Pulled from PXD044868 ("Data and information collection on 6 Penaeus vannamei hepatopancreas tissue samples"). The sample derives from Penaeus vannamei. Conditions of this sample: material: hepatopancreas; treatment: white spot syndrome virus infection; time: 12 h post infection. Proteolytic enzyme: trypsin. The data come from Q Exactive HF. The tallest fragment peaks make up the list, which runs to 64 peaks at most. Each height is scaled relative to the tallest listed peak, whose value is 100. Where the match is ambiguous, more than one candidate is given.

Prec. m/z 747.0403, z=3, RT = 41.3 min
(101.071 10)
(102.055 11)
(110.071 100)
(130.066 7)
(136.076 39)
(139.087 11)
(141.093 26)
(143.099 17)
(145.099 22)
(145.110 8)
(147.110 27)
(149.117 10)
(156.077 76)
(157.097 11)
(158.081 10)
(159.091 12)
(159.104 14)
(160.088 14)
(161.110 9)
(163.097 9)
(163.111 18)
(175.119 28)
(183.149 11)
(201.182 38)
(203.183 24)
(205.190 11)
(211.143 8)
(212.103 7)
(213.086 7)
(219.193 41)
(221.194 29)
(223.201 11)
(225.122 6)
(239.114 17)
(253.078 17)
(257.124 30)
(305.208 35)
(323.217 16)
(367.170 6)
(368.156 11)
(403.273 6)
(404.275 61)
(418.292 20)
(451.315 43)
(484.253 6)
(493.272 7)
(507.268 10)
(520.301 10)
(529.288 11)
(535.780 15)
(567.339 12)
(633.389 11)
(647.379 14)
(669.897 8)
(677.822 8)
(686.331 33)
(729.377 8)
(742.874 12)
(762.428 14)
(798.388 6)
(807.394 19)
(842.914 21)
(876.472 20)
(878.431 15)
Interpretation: [iTRAQ8plex]-SQLENHGWDLEAAVQTH (confidence 99%)
Mods: an iTRAQ 8-plex tag on the N-terminus
Elemental formula: C90[13C]7H147N28[15N]O32
Share of listed intensity explained: 39%
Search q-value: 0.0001
Protein match: Putative FAS-associated factor 2-like (C7M84_010877, A0A423T2Z7)
Organism: Penaeus vannamei
Measured neutral mass: 2238.099 Da
Specificity: one end was not made by the enzyme
Ions assigned: 110.071 (imm. H), 156.077 (y1+), 686.331 (b9++), 257.124 (y2+), 842.914 (b12++), 876.472 (b5+), 807.394 (b11++), 239.114 (y2-H2O+), 535.780 (b7++), 878.431 (b13++), 762.428 (b4+), 742.874 (b10++), 159.091 (imm. W), 368.156 (y3-NH3+), 633.389 (b3+), 102.055 (imm. E), 101.071 (imm. Q), 507.268 (b6++), 520.301 (b2+), 677.822 (b9-NH3++), 798.388 (b11-H2O++), 484.253 (y4+), 367.170 (y3-H2O+)